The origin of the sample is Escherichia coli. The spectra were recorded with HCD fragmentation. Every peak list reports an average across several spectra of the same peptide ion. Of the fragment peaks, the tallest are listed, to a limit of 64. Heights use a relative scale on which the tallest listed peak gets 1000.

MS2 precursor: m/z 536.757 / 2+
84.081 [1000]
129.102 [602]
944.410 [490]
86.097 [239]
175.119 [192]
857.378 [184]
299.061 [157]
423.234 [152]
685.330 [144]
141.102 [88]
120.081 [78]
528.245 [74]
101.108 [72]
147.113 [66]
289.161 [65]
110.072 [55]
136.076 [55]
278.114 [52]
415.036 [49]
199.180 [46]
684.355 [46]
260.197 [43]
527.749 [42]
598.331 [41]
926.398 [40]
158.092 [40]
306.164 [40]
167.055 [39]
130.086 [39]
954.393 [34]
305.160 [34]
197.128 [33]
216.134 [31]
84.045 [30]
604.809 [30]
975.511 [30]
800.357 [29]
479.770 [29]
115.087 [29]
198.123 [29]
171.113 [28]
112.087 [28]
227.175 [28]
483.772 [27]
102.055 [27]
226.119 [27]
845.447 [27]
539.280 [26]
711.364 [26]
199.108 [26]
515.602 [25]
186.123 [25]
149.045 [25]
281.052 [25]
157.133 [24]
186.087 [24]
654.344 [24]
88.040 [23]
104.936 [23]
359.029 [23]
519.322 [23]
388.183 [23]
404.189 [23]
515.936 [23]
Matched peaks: y1 +R (175.119), y3 +TF (423.234), y5 +FD (685.330), y6 +D (800.357), y7 +G (857.378), y8 +S (944.410), b2 +KS (216.134), b4 +GD (388.183), y1-NH3 (158.092), y2-NH3 (305.160), y8-H2O (926.398), b2-H2O (198.123), b2-NH3 (199.108), a1 (101.108), prec-H2O++ (527.749), prec-NH3++ (528.245), imm. K-NH3 (84.081), imm. D (88.040), imm. R-NH3 (112.087), imm. F (120.081)
Proposed peptide: KSGDFDTFR
Estimated confidence: confident
Runners-up: -
Formula: C47H69N13O16
Share of listed intensity explained: 53%
Protein: Transcription termination/antitermination protein NusA (nusA, P0AFF6)
Taxon: Escherichia coli